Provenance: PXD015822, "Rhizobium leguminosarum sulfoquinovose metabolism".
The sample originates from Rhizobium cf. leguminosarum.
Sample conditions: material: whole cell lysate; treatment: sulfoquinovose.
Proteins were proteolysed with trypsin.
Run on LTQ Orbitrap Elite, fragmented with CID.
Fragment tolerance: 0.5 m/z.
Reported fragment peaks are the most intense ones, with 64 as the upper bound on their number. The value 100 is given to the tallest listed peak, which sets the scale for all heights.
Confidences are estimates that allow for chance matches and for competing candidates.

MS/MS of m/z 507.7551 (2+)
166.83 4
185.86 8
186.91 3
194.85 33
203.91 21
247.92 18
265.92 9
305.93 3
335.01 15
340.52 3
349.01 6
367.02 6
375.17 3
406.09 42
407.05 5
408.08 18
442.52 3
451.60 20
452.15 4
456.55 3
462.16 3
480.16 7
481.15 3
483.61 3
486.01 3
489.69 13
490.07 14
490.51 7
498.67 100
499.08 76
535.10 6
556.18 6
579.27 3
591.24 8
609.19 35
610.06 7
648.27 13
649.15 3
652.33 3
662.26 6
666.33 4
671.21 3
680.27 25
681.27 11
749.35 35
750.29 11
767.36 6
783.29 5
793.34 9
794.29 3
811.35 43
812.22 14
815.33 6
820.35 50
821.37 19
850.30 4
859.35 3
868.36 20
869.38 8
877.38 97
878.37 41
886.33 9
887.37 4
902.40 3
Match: HGATLEAMGK (confidence 50%); alternatively HGATIEAMGK (confidence 50%)
The I/L forms fit the peaks equally well.
Neutral mass: 1013.496 Da
Ion assignments, assuming the first:
y2: 203.91
b3-H2O: 247.92
b3: 265.92
y3: 335.01
b4-H2O: 349.01
b4: 367.02
y7++: 375.17
y4: 406.09
y4 M+1: 407.05
a5: 452.15
b5-H2O: 462.16
b5: 480.16
b5 M+1: 481.15
parent-H2O++: 498.67
y5: 535.10
b6-H2O: 591.24
b6: 609.19
b6 M+1: 610.06
y6: 648.27
y6 M+1: 649.15
b7-H2O: 662.26
b7: 680.27
b7 M+1: 681.27
y7: 749.35
y7 M+1: 750.29
a8: 783.29
b8-H2O: 793.34
b8-H2O M+1: 794.29
b8: 811.35
b8 M+1: 812.22
y8: 820.35
y8 M+1: 821.37
b9-H2O: 850.30
y9-H2O: 859.35
b9: 868.36
b9 M+1: 869.38
y9: 877.38
y9 M+1: 878.37